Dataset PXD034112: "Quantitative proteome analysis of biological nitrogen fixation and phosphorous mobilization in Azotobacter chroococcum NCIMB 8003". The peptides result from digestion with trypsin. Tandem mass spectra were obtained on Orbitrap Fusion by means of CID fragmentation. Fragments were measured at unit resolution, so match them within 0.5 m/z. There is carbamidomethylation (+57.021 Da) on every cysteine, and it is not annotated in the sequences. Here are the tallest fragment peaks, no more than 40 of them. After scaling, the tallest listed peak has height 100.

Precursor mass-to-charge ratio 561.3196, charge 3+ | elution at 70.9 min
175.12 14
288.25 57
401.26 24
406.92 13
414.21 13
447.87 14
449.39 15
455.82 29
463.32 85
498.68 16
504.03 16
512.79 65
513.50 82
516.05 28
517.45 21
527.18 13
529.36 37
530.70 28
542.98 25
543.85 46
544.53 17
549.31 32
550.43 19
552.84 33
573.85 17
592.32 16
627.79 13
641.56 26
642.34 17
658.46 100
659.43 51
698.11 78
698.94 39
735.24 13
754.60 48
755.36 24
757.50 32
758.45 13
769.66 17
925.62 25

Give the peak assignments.
* 175.12 = y1 +R
* 288.25 = y2 +I
* 401.26 = y3 +L
* 658.46 = y5 +EQ
* 757.50 = y6 +V
* 549.31 = y9++ +PEL
* 406.92 = b8++
* 925.62 = b9 +L
* 463.32 = b9++
* 512.79 = b10++ +V
* 641.56 = b12++ +EQ
* 698.11 = b13++ +L
* 754.60 = b14++ +I
* 504.03 = b10-H2O++ or y13+++
* 529.36 = y4 or b5
* 659.43 = y5 M+1
* 758.45 = y6 M+1

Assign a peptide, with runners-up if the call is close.
DGRLSGPELVEQLIR
Match confidence: near certain, 99%
Close rivals: nothing close

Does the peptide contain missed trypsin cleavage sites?
Number missed: 1, directly after R3.

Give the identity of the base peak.
The annotation at m/z 658.46 is y5, which stands for the last 5 residues (EQLIR), charge 1+.